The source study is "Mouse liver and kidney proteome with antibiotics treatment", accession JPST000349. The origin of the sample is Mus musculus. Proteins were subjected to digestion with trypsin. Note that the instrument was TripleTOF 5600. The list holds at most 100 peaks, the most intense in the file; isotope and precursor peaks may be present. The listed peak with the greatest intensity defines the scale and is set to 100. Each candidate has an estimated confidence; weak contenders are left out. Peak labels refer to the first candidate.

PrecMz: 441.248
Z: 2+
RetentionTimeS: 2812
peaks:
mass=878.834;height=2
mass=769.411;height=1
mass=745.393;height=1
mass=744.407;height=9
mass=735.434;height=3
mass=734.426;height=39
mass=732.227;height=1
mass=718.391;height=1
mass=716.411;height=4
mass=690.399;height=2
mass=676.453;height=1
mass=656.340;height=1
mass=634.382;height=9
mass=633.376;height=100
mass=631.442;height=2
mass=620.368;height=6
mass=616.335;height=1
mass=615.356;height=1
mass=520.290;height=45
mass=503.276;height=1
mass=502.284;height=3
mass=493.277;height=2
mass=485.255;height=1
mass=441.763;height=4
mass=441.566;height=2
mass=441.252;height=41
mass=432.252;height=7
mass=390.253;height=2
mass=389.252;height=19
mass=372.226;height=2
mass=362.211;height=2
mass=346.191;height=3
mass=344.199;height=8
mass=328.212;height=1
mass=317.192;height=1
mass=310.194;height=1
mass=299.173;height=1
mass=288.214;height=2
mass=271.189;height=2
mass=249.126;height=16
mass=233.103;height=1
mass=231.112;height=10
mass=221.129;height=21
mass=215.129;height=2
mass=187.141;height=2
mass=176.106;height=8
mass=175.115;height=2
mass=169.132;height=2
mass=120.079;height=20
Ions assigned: 120.079 immonium F, 221.129 a2, 231.112 b2-H2O, 249.126 b2, 317.192 y5++, 344.199 b3-H2O, 362.211 b3, 372.226 y3-NH3, 389.252 y3, 390.253 y3 13C, 432.252 precursor-H2O++, 441.252 precursor++, 502.284 y4-H2O, 520.290 y4, 633.376 y5, 634.382 y5 13C, 716.411 y6-H2O, 734.426 y6, 735.434 y6 13C
Proposed peptides:
  FTLMTLR (0.99)
Molecular formula: C40H68N10O10S
Calculated mass: 880.4841 Da
Backbone bonds with an ion: 4 of 6
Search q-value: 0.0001
Stretches of unproven order: T5-R7